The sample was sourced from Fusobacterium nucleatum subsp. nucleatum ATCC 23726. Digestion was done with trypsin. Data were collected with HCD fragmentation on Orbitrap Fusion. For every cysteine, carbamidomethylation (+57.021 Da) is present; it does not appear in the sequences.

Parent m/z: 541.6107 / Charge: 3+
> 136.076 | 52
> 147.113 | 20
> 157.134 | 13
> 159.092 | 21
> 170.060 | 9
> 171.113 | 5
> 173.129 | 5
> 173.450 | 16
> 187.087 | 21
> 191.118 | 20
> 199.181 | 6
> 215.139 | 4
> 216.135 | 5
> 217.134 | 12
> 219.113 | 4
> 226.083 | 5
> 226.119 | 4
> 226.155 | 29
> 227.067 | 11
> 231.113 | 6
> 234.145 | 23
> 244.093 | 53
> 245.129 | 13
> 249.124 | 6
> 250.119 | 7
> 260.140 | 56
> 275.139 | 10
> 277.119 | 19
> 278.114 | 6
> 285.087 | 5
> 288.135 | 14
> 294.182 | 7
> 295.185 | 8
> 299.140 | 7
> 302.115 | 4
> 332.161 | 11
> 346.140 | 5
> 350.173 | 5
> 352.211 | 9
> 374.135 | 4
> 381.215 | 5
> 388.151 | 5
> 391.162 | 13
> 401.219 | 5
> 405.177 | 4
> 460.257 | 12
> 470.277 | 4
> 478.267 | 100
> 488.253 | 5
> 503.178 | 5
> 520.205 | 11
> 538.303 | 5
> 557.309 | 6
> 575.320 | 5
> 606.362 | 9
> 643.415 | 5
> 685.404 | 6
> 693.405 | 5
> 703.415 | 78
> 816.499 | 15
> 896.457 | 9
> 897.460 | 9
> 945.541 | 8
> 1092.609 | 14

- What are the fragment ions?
  147.113 (y1), 159.092 (imm W), 216.135 (y2-H2O), 217.134 (int PF-CO), 226.155 (int PK), 234.145 (y2), 244.093 (int DQ), 245.129 (int PF), 249.124 (int FE-CO), 260.140 (a2), 277.119 (int FE), 288.135 (b2), 302.115 (int WD), 332.161 (int PFS), 352.211 (y6++), 381.215 (y3), 391.162 (int DQF), 405.177 (int QFE), 460.257 (y4-H2O), 470.277 (int PKPF), 478.267 (y4), 520.205 (int DQFE), 557.309 (int PKPFS), 606.362 (y5), 685.404 (y6-H2O), 703.415 (y6), 816.499 (y7), 945.541 (y8), 1092.609 (y9)

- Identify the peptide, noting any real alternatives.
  {"TWDQFEIPKPFSK": "99%"}